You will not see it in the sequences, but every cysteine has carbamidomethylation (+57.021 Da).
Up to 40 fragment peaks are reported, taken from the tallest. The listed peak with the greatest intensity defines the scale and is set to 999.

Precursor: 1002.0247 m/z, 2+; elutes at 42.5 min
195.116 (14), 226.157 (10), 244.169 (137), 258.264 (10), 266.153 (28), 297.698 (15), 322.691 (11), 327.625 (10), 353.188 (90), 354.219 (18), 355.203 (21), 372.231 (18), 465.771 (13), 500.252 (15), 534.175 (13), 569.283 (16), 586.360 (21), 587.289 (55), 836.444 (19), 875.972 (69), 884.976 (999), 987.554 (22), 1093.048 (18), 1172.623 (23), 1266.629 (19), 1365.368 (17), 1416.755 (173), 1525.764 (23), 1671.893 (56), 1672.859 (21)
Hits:
1. FSPPASPFGQSSVQTIQPK: 0.99
Theoretical neutral mass: 2002.0160 Da | Error: +9.4 ppm | Explained intensity: 91% | Bonds covered: 9 of 18 | From protein: Neurensin-2 (NRSN2, Q9GZP1) | Residues: 183-201 | Measured neutral mass: 2002.035 Da | Order not shown by the fragments: F1-S2, P4-A5, P7-F8, G9-Q10, S11-Q14, T15-I16, P18-K19
Fragment ions:
195.116 int(PP)
226.157 y2-H2O
244.169 y2
266.153 int(PPA)
353.188 int(SPPA)
354.219 y3-H2O
355.203 y3-NH3
372.231 y3
500.252 b5
569.283 b6-H2O
586.360 y5
587.289 b6
836.444 y16^2
875.972 y17-H2O^2
884.976 y17^2
987.554 y9
1172.623 y11
1416.755 y13
1671.893 y16

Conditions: Species of origin: Homo sapiens. Fragmentation technique: HCD.